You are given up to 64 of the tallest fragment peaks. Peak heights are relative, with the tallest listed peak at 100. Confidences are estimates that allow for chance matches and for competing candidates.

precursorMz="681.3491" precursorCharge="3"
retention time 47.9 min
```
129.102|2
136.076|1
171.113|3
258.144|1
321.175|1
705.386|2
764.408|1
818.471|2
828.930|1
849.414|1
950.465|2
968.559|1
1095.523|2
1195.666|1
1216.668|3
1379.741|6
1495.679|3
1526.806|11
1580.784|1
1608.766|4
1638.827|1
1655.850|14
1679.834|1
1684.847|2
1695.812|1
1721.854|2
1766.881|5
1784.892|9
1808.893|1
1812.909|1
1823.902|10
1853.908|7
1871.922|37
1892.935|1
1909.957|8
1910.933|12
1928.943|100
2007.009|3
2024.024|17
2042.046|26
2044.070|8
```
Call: IGSEEFYTFHRQLISKS, high
Formula: C93H140N24O28 | Calculated mass: 2041.0269 Da | Intensity explained: 71% | Bond coverage: 12 of 16 | Neutral mass: 2041.025 Da | Order not shown by the fragments: T8-F9, H10-Q12, K16-S17
Annotated peaks: 1928.943: y16, 1871.922: y15, 1655.850: y13, 1910.933: y16-H2O, 1526.806: y12, 1784.892: y14, 1853.908: y15-H2O, 1379.741: y11, 1766.881: y14-H2O, 1608.766: b13, 171.113: b2, 1216.668: y10, 1495.679: b12, 1721.854: b14, 1808.893: b15, 321.175: y3, 968.559: y8, 1580.784: a13, 136.076: Y immonium, 1638.827: y13-NH3, 258.144: b3

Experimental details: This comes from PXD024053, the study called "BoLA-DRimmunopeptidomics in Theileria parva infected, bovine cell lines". Derived from Bos taurus. Enzyme field: none; sample not digested.